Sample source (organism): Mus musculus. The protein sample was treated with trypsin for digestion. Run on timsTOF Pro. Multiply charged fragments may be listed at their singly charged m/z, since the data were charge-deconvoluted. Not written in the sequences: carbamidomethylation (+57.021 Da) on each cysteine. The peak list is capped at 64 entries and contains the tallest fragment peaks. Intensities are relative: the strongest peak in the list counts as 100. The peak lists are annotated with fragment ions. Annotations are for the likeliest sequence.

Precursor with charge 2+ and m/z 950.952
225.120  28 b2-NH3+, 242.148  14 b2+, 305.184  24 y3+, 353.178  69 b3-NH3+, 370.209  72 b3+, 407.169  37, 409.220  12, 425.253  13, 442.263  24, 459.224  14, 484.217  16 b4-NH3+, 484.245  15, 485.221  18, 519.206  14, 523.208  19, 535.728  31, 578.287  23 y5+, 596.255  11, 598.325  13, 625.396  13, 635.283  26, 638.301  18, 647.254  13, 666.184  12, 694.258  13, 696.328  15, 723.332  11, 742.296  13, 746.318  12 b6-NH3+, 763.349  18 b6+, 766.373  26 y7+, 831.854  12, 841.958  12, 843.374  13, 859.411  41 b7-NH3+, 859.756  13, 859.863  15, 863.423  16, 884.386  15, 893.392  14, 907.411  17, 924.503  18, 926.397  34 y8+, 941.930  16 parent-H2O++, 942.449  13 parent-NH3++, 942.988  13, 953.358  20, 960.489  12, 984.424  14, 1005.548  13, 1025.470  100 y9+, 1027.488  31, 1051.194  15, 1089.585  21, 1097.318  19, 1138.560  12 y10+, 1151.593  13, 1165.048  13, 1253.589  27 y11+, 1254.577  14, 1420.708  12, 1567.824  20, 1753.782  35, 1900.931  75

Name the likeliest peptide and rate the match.
QLQMFDIVCSTSWASK
Assignment confidence: secure, 99%

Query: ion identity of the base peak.
m/z 1025.470 represents y9+, namely the last 9 residues (VCSTSWASK), charge 1+.